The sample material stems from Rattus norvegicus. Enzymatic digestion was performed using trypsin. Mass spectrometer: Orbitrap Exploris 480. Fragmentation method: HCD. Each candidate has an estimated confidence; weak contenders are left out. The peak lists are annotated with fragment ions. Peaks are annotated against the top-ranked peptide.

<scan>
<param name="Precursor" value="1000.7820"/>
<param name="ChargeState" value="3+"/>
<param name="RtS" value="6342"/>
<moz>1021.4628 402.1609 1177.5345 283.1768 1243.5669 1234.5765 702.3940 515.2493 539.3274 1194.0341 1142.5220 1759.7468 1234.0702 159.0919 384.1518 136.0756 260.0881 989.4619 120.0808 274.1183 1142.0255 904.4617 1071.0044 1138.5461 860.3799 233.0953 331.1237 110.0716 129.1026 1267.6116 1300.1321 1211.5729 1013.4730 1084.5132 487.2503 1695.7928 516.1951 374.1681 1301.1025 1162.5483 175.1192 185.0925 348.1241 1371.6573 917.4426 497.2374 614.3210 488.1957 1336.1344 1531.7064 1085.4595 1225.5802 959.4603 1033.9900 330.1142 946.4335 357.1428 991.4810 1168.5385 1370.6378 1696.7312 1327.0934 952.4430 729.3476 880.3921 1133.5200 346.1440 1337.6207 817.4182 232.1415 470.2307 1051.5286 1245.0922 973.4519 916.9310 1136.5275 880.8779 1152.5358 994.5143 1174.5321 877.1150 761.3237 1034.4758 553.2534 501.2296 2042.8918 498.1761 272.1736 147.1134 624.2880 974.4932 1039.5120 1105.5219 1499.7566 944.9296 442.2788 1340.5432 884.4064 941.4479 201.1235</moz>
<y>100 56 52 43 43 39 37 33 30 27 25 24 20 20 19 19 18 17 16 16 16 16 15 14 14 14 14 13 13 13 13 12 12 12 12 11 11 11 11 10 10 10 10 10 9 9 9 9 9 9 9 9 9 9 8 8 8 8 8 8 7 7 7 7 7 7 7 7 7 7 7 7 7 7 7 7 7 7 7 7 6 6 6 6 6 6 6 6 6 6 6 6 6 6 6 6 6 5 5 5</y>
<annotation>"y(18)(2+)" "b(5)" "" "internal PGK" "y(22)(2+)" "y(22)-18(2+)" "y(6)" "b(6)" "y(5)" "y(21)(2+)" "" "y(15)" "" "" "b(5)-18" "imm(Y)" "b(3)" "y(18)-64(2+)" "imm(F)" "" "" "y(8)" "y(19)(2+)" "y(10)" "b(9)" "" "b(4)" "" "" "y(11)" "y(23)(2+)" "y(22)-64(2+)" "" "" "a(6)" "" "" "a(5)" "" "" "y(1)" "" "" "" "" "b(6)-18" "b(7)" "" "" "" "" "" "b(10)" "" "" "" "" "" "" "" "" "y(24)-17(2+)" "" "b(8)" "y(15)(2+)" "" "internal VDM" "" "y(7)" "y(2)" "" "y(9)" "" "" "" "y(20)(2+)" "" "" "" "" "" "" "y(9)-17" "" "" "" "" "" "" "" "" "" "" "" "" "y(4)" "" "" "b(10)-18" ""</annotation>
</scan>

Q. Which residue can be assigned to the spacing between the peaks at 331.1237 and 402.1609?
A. A difference of 71.0372 is observed; it matches alanine (A), residue mass 71.0371.

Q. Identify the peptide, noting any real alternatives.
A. SGDAAIVDMVPGKPM(ox)C(mmts)VESFSDYPPLGR (prob. 0.90)

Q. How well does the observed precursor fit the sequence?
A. The expected m/z is 1000.7919, making the error -9.8 ppm.